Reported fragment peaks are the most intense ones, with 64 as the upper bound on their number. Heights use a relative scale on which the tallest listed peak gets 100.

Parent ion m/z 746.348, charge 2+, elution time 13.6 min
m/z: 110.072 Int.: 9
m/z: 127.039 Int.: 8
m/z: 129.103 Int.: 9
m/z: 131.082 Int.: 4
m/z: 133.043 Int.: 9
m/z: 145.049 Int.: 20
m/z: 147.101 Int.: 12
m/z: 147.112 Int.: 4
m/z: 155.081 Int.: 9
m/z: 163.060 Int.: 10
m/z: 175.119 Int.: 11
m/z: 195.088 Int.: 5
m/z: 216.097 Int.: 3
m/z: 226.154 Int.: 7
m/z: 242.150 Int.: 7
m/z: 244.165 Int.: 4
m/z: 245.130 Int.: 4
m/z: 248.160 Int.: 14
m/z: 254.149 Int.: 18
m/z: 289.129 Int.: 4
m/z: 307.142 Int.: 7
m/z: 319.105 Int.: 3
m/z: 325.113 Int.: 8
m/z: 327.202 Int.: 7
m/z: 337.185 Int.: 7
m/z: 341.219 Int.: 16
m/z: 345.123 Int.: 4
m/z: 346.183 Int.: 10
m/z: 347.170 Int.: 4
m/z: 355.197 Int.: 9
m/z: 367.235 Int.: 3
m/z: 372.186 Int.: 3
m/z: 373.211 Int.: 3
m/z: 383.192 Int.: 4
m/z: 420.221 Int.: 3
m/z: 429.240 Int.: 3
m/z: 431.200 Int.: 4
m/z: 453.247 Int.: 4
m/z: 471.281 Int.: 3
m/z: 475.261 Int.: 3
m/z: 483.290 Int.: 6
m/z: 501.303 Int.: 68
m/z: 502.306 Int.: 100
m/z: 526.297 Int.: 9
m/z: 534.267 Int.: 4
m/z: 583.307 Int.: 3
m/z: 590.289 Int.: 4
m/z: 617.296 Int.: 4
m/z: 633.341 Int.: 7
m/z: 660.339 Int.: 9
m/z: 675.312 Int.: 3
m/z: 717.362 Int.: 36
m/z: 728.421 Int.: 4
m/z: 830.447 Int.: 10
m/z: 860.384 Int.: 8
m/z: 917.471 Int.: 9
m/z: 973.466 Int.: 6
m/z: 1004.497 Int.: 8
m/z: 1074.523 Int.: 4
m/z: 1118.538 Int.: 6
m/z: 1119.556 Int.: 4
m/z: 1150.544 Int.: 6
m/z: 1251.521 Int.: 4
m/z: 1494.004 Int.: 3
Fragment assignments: y1 +R 175.119 | y4 +GGG 346.183 | y8 660.339 | y9 +G 717.362 | y10 +I 830.447 | y11 +S 917.471 | y12 +S 1004.497 | y14 +GG 1118.538
Candidate: SDGGGGGSSIGGGSIGGGR
P(correct): 0.90
Molecular formula: C56H94N22O26 | Monoisotopic mass: 1490.6710 Da | Share of listed intensity explained: 17% | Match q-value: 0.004 | Protein match: Uncharacterized protein (CHLRE_05g236700v5, A0A2K3DSU5) | Position in protein: 172-190 | Precursor neutral mass: 1490.681 Da | Stretches of unproven order: S1-G5, G12-I15

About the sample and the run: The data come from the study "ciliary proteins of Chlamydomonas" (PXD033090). This sample is of Chlamydomonas reinhardtii origin. The sample: strain: 21gr (CC-1690, mt+); genotype: wild type; material: cilia. The sample was digested using trypsin. Run on Q Exactive HF, fragmented with HCD.